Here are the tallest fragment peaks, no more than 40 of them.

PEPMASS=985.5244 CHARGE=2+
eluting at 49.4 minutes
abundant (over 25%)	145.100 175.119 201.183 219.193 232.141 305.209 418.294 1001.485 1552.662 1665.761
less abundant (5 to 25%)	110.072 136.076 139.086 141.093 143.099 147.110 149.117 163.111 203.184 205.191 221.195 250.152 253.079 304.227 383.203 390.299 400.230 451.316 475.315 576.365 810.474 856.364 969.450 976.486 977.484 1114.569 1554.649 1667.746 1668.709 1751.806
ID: (+304.21)-LGQEVYYWNLPQR (prob. 90%)
PTMs: an iTRAQ 8-plex tag on the N-terminus
Formula: C85[13C]7H136N23[15N]O24
Monoisotopic mass: 1969.0365 Da
Error: -1.1 ppm
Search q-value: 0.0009
Protein match: Putative basement membrane-specific heparan sulfate proteoglycan core protein isoform X11 (C7M84_005268, A0A3R7SUV3)
Location: 60-72
Organism: Penaeus vannamei
Observed mass: 1969.034 Da
Ions assigned:
| m/z | ion |
|---|---|
| 175.119 | y1 |
| 400.230 | y3 |
| 976.486 | y7 |
| 418.294 | b1 |
| 475.315 | b2 |
| 383.203 | y3-NH3 |
| 390.299 | a1 |
| 136.076 | Y immonium |
| 305.209 | cleaved tag |
| 977.484 | y7 isotope |

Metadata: The sample analysed here came from Penaeus vannamei. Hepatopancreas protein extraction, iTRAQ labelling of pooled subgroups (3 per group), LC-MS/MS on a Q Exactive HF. The proteins had been digested by trypsin. Spectrometer: Q Exactive HF.